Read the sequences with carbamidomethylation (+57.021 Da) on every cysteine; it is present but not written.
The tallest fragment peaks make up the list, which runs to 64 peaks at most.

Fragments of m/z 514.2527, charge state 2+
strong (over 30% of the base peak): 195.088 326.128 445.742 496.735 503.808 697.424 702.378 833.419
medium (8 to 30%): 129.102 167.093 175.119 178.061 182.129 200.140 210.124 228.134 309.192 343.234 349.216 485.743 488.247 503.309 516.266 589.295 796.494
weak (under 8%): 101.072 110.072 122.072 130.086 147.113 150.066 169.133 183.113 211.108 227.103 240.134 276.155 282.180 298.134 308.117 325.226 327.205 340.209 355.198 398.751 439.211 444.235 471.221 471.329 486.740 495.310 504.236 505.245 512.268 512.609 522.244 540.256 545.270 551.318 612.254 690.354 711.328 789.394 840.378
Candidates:
1) GHMLTPSER - very strong
Mods: none | Formula: C42H70N14O14S | Theoretical neutral mass: 1026.4917 Da | Error: -0.8 ppm | Matched intensity: 48% | Cleavages seen: 6 of 8 | Species: Rattus norvegicus | Precursor neutral mass: 1026.491 Da
Fragment assignments: 110.072 immonium H, 167.093 a2, 175.119 y1, 195.088 b2, 211.108 b4-H2O(2+), 298.134 a3, 308.117 b3-H2O, 326.128 b3, 439.211 b4, 471.221 y4-NH3, 485.743 y8(2+), 488.247 y4, 505.245 parent-H2O(2+), 512.268 a5, 522.244 b5-H2O, 540.256 b5, 589.295 y5, 702.378 y6, 833.419 y7

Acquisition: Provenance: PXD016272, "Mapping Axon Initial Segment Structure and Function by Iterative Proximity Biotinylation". The sample is from Rattus norvegicus. Recorded for this sample: strain: Sprague-Dawley; material: primary hippocampal neurons; extract: streptavidin pull-down of biotinylated proteins. Proteolysis was carried out with trypsin. The experiment used HCD for fragmentation.